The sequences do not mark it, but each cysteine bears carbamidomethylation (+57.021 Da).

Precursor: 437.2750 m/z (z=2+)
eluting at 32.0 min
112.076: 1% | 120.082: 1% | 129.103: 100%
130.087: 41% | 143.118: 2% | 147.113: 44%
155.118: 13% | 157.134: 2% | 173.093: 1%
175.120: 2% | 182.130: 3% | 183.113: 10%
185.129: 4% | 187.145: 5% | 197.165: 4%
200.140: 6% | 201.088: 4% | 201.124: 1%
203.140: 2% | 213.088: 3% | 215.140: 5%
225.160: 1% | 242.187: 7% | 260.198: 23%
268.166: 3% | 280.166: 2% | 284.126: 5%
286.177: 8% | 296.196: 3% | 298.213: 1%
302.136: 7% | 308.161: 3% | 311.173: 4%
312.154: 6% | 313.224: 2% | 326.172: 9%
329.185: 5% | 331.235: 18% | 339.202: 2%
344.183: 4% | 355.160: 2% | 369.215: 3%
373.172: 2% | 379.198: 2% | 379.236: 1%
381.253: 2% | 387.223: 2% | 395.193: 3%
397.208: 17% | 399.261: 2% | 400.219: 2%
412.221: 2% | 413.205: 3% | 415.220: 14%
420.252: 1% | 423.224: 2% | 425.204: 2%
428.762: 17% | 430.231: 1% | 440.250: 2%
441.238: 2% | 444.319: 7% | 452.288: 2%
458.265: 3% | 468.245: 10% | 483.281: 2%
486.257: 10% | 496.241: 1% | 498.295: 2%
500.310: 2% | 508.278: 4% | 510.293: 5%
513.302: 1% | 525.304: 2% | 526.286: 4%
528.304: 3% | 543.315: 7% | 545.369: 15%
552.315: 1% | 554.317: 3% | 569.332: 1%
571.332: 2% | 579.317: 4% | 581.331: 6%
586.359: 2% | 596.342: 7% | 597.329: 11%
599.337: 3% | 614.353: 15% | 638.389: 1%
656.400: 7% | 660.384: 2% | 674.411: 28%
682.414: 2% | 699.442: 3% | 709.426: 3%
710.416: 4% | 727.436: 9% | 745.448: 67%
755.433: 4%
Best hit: KAETLALK
Est. probability: 0.99
Next best: n/a
PTMs: none
Elemental formula: C39H72N10O12
Bonds covered: 7 of 7
Source protein: UDP-glucuronosyltransferase 3A2 (UGT3A2, Q3SY77)
Protein positions: 416-423
Species: Homo sapiens
Peaks accounted for: 147.113 (y1) | 260.198 (y2) | 331.235 (y3) | 444.319 (y4) | 545.369 (y5) | 674.411 (y6) | 745.448 (y7) | 200.140 (b2) | 329.185 (b3) | 430.231 (b4) | 543.315 (b5) | 614.353 (b6) | 727.436 (b7) | 129.103 (y1-18) | 130.087 (y1-17) | 242.187 (y2-18) | 313.224 (y3-18) | 656.400 (y6-18) | 182.130 (b2-18) | 183.113 (b2-17) | 311.173 (b3-18) | 312.154 (b3-17) | 412.221 (b4-18) | 413.205 (b4-17) | 525.304 (b5-18) | 526.286 (b5-17) | 596.342 (b6-18) | 597.329 (b6-17) | 709.426 (b7-18) | 710.416 (b7-17) | 586.359 (a6) | 699.442 (a7) | 428.762 (p-17^2+) | 157.134 (int LA-28) | 173.093 (int AE-28) | 185.129 (int LA) | 187.145 (int TL-28) | 201.088 (int AE) | 215.140 (int TL) | 268.166 (int TLA-18) | 284.126 (int AET-18) | 286.177 (int TLA) | 298.213 (int LAL) | 302.136 (int AET) | 326.172 (int ETL-18) | 344.183 (int ETL) | 399.261 (int TLAL) | 415.220 (int AETL)

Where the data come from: Sample: Homo sapiens. Note that fragmentation was by HCD.